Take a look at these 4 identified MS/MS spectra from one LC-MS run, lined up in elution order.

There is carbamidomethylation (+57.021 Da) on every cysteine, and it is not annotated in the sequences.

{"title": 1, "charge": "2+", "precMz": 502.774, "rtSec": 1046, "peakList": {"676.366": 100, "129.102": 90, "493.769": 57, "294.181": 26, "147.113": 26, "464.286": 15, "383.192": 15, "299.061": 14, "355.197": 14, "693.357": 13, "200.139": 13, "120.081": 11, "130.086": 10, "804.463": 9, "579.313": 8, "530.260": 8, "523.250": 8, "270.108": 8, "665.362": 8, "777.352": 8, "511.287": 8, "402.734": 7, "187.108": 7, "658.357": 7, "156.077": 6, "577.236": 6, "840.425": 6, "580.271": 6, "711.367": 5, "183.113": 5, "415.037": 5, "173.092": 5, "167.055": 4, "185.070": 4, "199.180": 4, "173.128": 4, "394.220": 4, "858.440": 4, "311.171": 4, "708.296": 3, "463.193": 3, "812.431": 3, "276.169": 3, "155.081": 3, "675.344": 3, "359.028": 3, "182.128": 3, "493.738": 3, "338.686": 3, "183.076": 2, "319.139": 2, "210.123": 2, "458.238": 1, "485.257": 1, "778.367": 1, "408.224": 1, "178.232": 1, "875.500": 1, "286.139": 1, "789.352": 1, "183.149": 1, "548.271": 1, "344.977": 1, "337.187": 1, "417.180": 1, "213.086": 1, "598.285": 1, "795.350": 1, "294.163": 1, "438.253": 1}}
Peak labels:
y6	676.366
y1-H2O	129.102
precursor-H2O++	493.769
y2	294.181
y1	147.113
y4	464.286
internal PN(+0.98)GI	383.192
b7-H2O	693.357
internal AK	200.139
Imm-F	120.081
y1-NH3	130.086
y7	804.463
y5	579.313
internal PN(+0.98)GIF	530.260
b5-H2O	523.250
internal PN(+0.98)G	270.108
y7++	402.734
b8-H2O	840.425
b6-H2O	580.271
b7	711.367
a2	173.092
y7-NH3++	394.220
b8	858.440
b3-H2O	311.171
y2-H2O	276.169
y6++	338.686
b2-H2O	183.076
b4-H2O	408.224
y8	875.500
internal N(+0.98)GI	286.139
internal PN(+0.98)	213.086
b6	598.285
y8++	438.253
Call: EAKPN(+0.98)GIFK [near certain]
Theoretical neutral mass: 1003.5338 Da; Bond coverage: 8 of 8; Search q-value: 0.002; Protein: Epidermal growth factor receptor (EGFR, P00533); Position in protein: 1180-1188; Residues the ladder does not order: none

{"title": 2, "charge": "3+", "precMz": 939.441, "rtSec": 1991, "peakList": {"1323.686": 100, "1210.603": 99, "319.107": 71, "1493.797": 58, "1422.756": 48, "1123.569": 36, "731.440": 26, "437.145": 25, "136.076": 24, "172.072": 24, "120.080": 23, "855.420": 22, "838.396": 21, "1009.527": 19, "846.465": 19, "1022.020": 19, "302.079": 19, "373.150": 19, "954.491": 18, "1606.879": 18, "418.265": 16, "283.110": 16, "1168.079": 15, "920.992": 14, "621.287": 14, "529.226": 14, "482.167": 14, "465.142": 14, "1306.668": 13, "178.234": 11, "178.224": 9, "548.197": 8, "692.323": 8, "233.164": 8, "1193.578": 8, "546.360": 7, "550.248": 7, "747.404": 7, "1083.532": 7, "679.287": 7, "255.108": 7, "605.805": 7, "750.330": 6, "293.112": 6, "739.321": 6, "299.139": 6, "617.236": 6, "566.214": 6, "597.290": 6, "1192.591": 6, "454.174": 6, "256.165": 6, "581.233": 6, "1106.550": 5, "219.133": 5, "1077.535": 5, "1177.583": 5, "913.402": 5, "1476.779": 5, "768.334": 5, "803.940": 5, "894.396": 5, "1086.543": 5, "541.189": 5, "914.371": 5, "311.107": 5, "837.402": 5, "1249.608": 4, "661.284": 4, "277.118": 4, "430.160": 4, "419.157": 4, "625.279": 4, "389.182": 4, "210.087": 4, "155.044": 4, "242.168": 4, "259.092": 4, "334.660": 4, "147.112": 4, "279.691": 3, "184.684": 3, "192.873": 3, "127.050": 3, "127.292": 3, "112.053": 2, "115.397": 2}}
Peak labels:
y12	1323.686
y11	1210.603
b3	319.107
y14	1493.797
y13	1422.756
y10	1123.569
y7	731.440
Imm-Y	136.076
b2	172.072
y9	1009.527
y8	846.465
y19++	1022.020
b3-NH3	302.079
y15	1606.879
y4	418.265
internal M(+15.99)Y-CO	283.110
y21++	1168.079
y17++	920.992
b4	482.167
b4-NH3	465.142
y12-NH3	1306.668
y11-NH3	1193.578
y5	546.360
y14++	747.404
b3-CH4SO	255.108
y11++	605.805
internal YE	293.112
y11-NH3++	597.290
y11-H2O	1192.591
a4	454.174
internal ALA	256.165
b5-CH4SO	581.233
y10-NH3	1106.550
y20-H2O++	1077.535
y14-NH3	1476.779
y15++	803.940
y20++	1086.543
internal M(+15.99)Y	311.107
y22++	1249.608
b2-NH3	155.044
y1	147.112
Call: GNM(+15.99)YYEN(+0.98)SYALAVLSNYDANKTGLK [very likely]
Theoretical neutral mass: 2815.3011 Da; Bond coverage: 18 of 24; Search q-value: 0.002; Protein: Epidermal growth factor receptor (EGFR, P00533); Position in protein: 109-133; Residues the ladder does not order: G1-N2, N7-S8, Y9-A10, A19-N20, T22-L24

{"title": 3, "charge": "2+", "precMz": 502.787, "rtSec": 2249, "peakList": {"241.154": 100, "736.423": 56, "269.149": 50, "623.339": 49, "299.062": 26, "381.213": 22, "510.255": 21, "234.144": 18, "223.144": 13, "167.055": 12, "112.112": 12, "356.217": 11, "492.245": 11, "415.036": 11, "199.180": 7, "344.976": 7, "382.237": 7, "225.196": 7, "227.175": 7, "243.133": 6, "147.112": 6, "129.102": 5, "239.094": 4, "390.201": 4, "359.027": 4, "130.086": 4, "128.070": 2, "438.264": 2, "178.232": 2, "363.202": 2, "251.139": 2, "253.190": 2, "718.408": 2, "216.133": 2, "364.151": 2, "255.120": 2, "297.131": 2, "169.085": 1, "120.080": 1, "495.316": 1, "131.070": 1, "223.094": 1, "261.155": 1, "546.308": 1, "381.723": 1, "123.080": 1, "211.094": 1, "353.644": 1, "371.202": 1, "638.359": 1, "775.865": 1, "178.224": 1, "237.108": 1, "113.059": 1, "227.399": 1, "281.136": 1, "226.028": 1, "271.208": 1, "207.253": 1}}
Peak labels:
a2	241.154
y6	736.423
b2	269.149
y5	623.339
y3	381.213
y4	510.255
y2	234.144
internal IIE	356.217
y4-H2O	492.245
internal LI-CO	199.180
b3	382.237
internal LI	227.175
internal IE	243.133
y1	147.112
y1-H2O	129.102
internal IEF	390.201
y1-NH3	130.086
a1	128.070
y3-H2O	363.202
b2-H2O	251.139
y6-H2O	718.408
y2-H2O	216.133
internal EFS	364.151
Imm-F	120.080
b4	495.316
Call: (+26.02)-ELIIEFSK [very likely]
Theoretical neutral mass: 1003.5590 Da; Bond coverage: 6 of 7; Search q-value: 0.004; Protein: Epidermal growth factor receptor (EGFR, P00533); Position in protein: 963-970; Residues the ladder does not order: E1-L2

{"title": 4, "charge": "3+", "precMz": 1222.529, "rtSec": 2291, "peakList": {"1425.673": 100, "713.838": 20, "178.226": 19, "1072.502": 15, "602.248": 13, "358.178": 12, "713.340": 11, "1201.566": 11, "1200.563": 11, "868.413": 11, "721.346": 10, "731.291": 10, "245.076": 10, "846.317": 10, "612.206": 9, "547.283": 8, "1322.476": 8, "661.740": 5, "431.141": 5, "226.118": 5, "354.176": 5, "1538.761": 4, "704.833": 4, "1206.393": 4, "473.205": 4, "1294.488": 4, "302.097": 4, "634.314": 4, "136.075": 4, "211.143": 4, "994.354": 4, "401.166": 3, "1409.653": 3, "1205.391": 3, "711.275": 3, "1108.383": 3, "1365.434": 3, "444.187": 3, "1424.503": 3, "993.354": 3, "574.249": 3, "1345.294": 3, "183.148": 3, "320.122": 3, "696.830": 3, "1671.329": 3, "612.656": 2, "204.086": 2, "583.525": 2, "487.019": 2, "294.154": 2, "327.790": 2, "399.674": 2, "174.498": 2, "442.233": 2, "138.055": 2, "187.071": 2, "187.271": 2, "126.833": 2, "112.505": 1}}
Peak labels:
y13	1425.673
y10	1072.502
b5	602.248
b3	358.178
y13++	713.340
y11 isotope	1201.566
y11	1200.563
y8	868.413
y7	721.346
b6	731.291
internal DE	245.076
b7	846.317
y5	547.283
b11	1322.476
internal DADE	431.141
internal PQ	226.118
internal PQQ	354.176
y14	1538.761
y13-NH3++	704.833
b10-H2O isotope	1206.393
b4	473.205
internal DAD	302.097
y6	634.314
Imm-Y	136.075
internal IP	211.143
b8 isotope	994.354
internal VDAD	401.166
b10-H2O	1205.391
b9	1108.383
b8	993.354
a5	574.249
internal IP-CO	183.148
internal DA	187.071
Call: (+42.01)-ALMDEEDM(+15.99)DDVVDADEYLIPQQGFFSSPSTSR [very likely]
Theoretical neutral mass: 3664.5709 Da; Bond coverage: 16 of 31; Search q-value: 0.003; Protein: Epidermal growth factor receptor (EGFR, P00533); Position in protein: 1000-1031; Residues the ladder does not order: A1-M3, D10-V11, V12-L18, P20-Q21, G23-F24, P28-R32

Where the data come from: Origin (species): Homo sapiens. EGFR immunoprecipitation, SDS-PAGE, excision of ~170 kDa band, reduction/alkylation, in-gel trypsin digestion; C18 nano-LC on Orbitrap Fusion Lumos, DDA top-10 HCD with HexNAc oxonium ion (m/z 204.087) product-ion-triggered HCD/CID scans. The sample: material: EGFR immunoprecipitate from colorectal cancer cells (in-gel digest); extract: EGFR immunoprecipitation, ~170 kDa gel band. Digestion of the proteins employed trypsin. Spectra were acquired by HCD fragmentation.